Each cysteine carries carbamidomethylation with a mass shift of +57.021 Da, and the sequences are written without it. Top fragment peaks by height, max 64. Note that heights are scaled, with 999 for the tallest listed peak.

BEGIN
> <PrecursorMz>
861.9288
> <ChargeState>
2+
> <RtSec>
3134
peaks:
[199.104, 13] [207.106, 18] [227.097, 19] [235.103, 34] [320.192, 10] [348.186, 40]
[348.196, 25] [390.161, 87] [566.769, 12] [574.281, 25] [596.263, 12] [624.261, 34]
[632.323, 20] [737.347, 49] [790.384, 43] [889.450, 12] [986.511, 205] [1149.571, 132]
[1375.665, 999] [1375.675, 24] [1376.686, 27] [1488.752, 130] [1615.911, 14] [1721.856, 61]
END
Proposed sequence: AYIPEYPVGTADDIAK
Assignment confidence: 0.90
Chemical formula: C79H119N17O26 | Calculated mass: 1721.8512 Da | Error: -4.7 ppm | Explained intensity: 37% | Backbone bonds with an ion: 7 of 15 | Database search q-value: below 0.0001
What each peak is: 632.323 [y6]; 790.384 [y8]; 889.450 [y9]; 986.511 [y10]; 1149.571 [y11]; 1375.675 [y13]; 1488.752 [y14]; 235.103 [b2]; 348.196 [b3]; 574.281 [b5]; 737.347 [b6]; 566.769 [y11-NH3++]; 320.192 [a3]; 1376.686 [y13 iso1]

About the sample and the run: Digested with trypsin.